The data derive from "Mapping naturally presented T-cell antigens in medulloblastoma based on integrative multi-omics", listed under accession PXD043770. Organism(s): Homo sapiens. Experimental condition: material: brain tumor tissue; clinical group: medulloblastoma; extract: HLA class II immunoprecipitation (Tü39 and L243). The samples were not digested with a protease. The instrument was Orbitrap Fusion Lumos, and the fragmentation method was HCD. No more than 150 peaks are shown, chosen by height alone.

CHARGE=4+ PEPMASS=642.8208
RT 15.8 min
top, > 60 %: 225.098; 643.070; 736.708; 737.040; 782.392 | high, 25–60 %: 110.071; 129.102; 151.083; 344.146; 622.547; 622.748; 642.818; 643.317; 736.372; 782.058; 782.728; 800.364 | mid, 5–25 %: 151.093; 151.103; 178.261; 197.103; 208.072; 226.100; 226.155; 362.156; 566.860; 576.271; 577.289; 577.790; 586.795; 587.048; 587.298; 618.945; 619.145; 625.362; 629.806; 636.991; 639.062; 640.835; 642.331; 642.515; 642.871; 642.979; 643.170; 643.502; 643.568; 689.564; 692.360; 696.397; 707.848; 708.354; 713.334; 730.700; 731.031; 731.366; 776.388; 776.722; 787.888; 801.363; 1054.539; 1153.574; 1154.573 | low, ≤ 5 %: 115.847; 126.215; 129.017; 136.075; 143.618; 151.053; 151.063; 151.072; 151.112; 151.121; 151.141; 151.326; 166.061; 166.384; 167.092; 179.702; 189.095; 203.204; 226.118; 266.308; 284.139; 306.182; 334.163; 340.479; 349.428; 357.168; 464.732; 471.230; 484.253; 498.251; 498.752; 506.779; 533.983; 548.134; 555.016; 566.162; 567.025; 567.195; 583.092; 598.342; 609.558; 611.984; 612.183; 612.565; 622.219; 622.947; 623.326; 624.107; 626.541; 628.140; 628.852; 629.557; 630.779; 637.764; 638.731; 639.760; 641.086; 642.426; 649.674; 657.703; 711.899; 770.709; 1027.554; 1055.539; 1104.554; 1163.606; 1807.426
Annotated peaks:
imm(H): 110.071
imm(Y): 136.075
a2: 197.103
b2: 225.098
b2 iso1: 226.100
a3: 334.163
b3-H2O: 344.146
y6++: 357.168
b3: 362.156
y8++: 464.732
b9++: 498.251
b9++ iso1: 498.752
y5: 576.271
y10++: 577.289
y10++ iso1: 577.790
y21++++: 586.795
y21++++ iso1: 587.048
y21++++ iso2: 587.298
precursor++++: 642.818
precursor++++ iso1: 643.070
precursor++++ iso2: 643.317
precursor++++ iso3: 643.568
b13++: 708.354
y6: 713.334
y20+++: 736.372
y20+++ iso1: 736.708
y20+++ iso2: 737.040
y21+++: 782.058
y21+++ iso1: 782.392
y21+++ iso2: 782.728
y7: 800.364
y7 iso1: 801.363
y10: 1153.574
y10 iso1: 1154.573
Sequences that fit:
  SHHPARTAHYGSLPQKSHGRTQD, probability 90%
Mods: none; Elemental formula: C108H166N40O34; Monoisotopic mass: 2567.2490 Da; Bonds covered: 8 of 22; Taxon: Homo sapiens; Neutral mass: 2567.254 Da; Residues whose order the peaks leave open: S1-H2, P4-H9, Y10-L13, P14-Q15, G19-D23